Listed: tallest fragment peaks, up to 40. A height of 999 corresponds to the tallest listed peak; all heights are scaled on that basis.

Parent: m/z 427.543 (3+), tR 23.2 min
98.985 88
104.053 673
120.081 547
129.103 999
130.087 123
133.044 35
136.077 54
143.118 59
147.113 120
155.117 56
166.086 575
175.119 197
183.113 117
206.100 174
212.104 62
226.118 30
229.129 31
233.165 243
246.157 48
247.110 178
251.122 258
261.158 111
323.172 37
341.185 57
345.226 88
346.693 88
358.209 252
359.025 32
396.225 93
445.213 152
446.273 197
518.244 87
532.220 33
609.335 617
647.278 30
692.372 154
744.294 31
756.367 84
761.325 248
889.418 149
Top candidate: MFIKNEC[Carbamidomethyl]PNK, probability 99%
Formula: C55H89N15O16S2 | Calculated monoisotopic mass: 1279.6053 Da | Matched intensity: 54% | Bond coverage: 7 of 9 | Order not shown by the fragments: M1-I3
Identified fragments:
147.113  y1
261.158  y2
358.209  y3
518.244  y4
647.278  y5
761.325  y6
889.418  y7
445.213  y7^2+
129.103  y1-H2O
130.087  y1-NH3
341.185  y3-NH3
744.294  y6-NH3
251.122  a2
532.220  int KNEC[Carbamidomethyl]
104.053  immonium M
120.081  immonium F
133.044  immonium C(cam)

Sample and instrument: The proteins underwent trypsin digestion. The experiment used Q Exactive as its mass spectrometer.